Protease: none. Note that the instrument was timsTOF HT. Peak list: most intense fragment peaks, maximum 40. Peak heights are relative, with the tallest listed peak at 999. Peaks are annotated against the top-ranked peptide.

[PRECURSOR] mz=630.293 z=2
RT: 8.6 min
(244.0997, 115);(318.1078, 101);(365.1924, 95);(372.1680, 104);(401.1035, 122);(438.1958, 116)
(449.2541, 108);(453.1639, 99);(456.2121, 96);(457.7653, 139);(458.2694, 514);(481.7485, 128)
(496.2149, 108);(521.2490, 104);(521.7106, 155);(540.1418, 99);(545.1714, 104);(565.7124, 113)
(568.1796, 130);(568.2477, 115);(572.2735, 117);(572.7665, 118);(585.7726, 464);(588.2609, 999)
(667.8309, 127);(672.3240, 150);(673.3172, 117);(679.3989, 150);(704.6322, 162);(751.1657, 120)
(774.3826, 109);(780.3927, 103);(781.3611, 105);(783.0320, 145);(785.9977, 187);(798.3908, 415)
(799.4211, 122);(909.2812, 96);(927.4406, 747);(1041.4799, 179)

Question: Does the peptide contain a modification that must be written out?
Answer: None.

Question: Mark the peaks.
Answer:
672.3240,y6
588.2609,b5
798.3908,b7
927.4406,b8
1041.4799,b9
521.2490,b9++
585.7726,b10++
780.3927,b7-H2O
781.3611,b7-NH3

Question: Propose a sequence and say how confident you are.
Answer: {"KSENEPIENEA": 0.99}